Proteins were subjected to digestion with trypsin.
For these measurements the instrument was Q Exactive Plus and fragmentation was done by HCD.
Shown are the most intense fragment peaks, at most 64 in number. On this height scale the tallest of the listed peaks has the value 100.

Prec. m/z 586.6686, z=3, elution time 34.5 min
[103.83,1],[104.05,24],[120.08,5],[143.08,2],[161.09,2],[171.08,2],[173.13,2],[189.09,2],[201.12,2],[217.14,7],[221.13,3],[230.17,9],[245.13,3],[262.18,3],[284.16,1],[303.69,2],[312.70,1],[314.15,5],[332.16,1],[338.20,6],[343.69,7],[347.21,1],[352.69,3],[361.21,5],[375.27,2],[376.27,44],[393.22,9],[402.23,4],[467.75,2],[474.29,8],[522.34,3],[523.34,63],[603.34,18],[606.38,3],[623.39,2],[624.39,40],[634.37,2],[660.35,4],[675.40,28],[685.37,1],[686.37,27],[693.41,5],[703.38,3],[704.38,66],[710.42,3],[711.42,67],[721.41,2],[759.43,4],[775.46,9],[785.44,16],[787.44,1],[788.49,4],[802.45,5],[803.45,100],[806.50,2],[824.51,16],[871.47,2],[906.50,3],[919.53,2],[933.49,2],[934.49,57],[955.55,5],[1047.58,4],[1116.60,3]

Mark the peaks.
376.27	y1
523.34	y2
262.18	y2^2+
624.39	y3
312.70	y3^2+
711.42	y4
824.51	y5
955.55	y6
361.21	b1
474.29	b2
603.34	b3
704.38	b4
803.45	b5
934.49	b6
1047.58	b7
606.38	y3-18
303.69	y3-18^2+
693.41	y4-18
347.21	y4-18^2+
806.50	y5-18
686.37	b4-18
785.44	b5-18
1116.60	b8-18
775.46	a5
906.50	a6
161.09	int. ST-28
171.08	int. ST-18
173.13	int. TV-28
189.09	int. ST
201.12	int. TV
217.14	int. ML-28
245.13	int. ML
314.15	int. TVM-18
332.16	int. TVM
104.05	imm M
120.08	imm F
230.17	tag ion

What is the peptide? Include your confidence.
* (+229.16)-MIETVMLSTFK(+229.16) (99%)